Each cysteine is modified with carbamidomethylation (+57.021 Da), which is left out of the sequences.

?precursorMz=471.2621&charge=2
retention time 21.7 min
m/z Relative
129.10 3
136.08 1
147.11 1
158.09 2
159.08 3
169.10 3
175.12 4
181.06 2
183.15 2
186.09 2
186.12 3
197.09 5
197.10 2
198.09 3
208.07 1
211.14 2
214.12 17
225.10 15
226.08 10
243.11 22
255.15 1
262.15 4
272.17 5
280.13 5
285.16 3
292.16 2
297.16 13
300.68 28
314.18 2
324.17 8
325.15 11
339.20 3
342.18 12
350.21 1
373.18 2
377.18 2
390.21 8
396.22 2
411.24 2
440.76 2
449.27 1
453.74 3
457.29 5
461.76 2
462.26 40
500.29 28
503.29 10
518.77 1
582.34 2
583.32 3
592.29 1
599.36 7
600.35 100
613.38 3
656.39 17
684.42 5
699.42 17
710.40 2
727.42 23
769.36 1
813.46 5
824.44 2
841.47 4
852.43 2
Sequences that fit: {"QNVPLQSR": "99%"}
PTMs: none
Theoretical neutral mass: 940.5090 Da
Share of listed intensity explained: 66%
Backbone bonds with an ion: 7 of 7
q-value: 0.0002
Protein match: PmbA (cbdbA494, A0A916KM23)
Neutral mass: 940.510 Da
Ions assigned:
600.35  y_5
462.26  precursor-H2O++
300.68  y_5++
243.11  b_2
214.12  int NV
699.42  y_6
225.10  b_2-H2O
342.18  b_3
325.15  b_3-NH3
503.29  y_4
226.08  b_2-NH3
390.21  y_3
324.17  b_3-H2O
813.46  y_7
262.15  y_2
175.12  y_1
583.32  y_5-NH3
339.20  int PLQ
186.12  int NV-CO
183.15  int PL-CO
314.18  a_3
158.09  y_1-NH3
582.34  y_5-H2O
211.14  int PL
373.18  y_3-NH3
292.16  y_5-NH3++
350.21  y_6++

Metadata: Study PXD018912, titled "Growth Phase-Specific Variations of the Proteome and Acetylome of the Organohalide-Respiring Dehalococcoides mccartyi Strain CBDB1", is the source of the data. The sample was obtained from Dehalococcoides mccartyi CBDB1. Urea lysis with freeze/thaw and sonication, DTT/IAA, trypsin digestion, C18 desalting; acetyl-lysine peptides enriched with PTMScan antibody beads; nanoLC C18 100 min gradient, Orbitrap Fusion or Q Exactive HF, HCD data-dependent acquisition. Recorded for this sample: strain: CBDB1; material: cells; medium: carbonate-buffered synthetic medium with acetate, hydrogen and 1,2,3-trichlorobenzene. Digest: trypsin.